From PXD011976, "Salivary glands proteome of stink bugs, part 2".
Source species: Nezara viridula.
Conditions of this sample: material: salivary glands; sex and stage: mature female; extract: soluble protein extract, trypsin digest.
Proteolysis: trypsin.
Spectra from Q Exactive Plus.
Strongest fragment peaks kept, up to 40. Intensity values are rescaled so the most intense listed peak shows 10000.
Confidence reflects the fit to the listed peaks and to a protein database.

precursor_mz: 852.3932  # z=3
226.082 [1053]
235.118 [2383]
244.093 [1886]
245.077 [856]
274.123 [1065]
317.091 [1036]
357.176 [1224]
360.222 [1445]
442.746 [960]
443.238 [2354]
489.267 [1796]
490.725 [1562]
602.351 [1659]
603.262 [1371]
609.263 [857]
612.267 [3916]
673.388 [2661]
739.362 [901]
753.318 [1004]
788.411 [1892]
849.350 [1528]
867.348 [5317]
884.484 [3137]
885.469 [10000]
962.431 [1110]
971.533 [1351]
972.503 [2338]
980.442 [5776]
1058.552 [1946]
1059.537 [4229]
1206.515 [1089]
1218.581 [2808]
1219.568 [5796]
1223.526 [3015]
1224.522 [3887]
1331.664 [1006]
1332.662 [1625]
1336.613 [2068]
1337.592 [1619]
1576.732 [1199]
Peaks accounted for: y3 (360.222), y4 (489.267), y5 (602.351), y6 (673.388), y7 (788.411), y8 (885.469), y8^2+ (443.238), y9 (972.503), y10 (1059.537), y11 (1219.568), y12 (1332.662), b2 (235.118), b6 (609.263), b8 (753.318), b10 (980.442), b10^2+ (490.725), b12 (1223.526), b12^2+ (612.267), b13 (1336.613), b9-H2O (849.350), b10-H2O (962.431), b12-NH3 (1206.515), b12-H2O^2+ (603.262), NE-H2O internal (226.082), NE internal (244.093), IC(cam) internal (274.123), INE internal (357.176), b12 13C (1224.522)
Putative IDs:
#1 HPSATDGSNINEIC(cam)SSPN(deam)ALENVK (confident, 99%)
Modifications: carbamidomethylation on C14 and deamidation on N18; Molecular formula: C104H167N31O42S; Error: -1.1 ppm; Bond coverage: 14 of 23; Protein: SUEL-type lectin domain-containing protein (NEZAVI_LOCUS4998, A0A9P0E961); Protein positions: 66-89; Measured neutral mass: 2554.158 Da; Order not shown by the fragments: H1-P2, S3-D6, G7-S8, N9-I10, N11-E12, N22-K24